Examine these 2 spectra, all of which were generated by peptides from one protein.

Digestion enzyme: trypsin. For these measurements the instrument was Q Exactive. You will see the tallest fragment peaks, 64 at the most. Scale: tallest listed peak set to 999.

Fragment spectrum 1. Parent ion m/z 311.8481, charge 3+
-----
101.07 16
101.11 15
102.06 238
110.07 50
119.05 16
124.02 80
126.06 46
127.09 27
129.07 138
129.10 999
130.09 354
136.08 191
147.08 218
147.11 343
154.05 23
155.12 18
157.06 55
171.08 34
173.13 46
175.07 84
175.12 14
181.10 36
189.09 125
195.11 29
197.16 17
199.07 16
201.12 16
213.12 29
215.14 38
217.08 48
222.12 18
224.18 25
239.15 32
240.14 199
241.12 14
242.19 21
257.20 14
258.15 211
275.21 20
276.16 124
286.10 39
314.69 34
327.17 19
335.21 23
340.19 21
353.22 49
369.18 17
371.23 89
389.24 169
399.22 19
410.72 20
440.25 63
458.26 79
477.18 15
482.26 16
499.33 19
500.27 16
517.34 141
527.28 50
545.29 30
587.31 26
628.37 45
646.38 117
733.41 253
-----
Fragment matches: 147.11 y1, 276.16 y2, 389.24 y3, 517.34 y4, 646.38 y5, 733.41 y6, 410.72 y7++, 201.12 b2, 545.29 b5, 129.10 y1-H2O, 130.09 y1-NH3, 258.15 y2-H2O, 371.23 y3-H2O, 499.33 y4-H2O, 628.37 y5-H2O, 314.69 y5-H2O++, 527.28 b5-H2O, 173.13 a2, 458.26 internal SEKL, 500.27 internal EKLE, 101.11 K immonium, 102.06 E immonium
Assignment: LSSEKLEK, probability 0.99

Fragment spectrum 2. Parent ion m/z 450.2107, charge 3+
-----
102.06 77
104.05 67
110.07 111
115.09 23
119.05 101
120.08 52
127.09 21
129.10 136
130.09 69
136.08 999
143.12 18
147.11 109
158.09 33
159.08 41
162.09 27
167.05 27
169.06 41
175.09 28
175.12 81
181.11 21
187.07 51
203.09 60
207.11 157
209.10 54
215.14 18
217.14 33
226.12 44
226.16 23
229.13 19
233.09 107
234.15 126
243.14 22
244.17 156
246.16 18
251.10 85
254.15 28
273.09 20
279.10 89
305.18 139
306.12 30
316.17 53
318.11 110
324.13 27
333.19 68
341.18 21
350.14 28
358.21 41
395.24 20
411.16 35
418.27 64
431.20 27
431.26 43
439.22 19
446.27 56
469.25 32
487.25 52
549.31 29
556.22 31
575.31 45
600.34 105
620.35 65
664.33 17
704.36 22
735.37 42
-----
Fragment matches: 175.12 y1, 246.16 y2, 333.19 y3, 446.27 y4, 575.31 y5, 704.36 y6, 209.10 b2, 324.13 b3, 411.16 b4, 158.09 y1-NH3, 229.13 y2-NH3, 306.12 b3-H2O, 556.22 b5-H2O, 181.11 a2, 102.06 E immonium, 110.07 H immonium, 136.08 Y immonium
Assignment: HADSYAEEISAR, probability 0.99
Probably co-isolated: YDAMIASK (2+), giving 147.11 y1, 234.15 y2, 279.10 b2, 305.18 y3, 350.14 b3, 418.27 y4, 549.31 y5, 620.35 y6, 735.37 y7

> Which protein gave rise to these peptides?
Uncharacterized protein (FUT82_15435, A0A0B7GUU1, Treponema phagedenis).

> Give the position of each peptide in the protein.
HADSYAEEISAR (49-60), LSSEKLEK (531-538).

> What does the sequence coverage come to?
2%, that is 20 of 964 residues.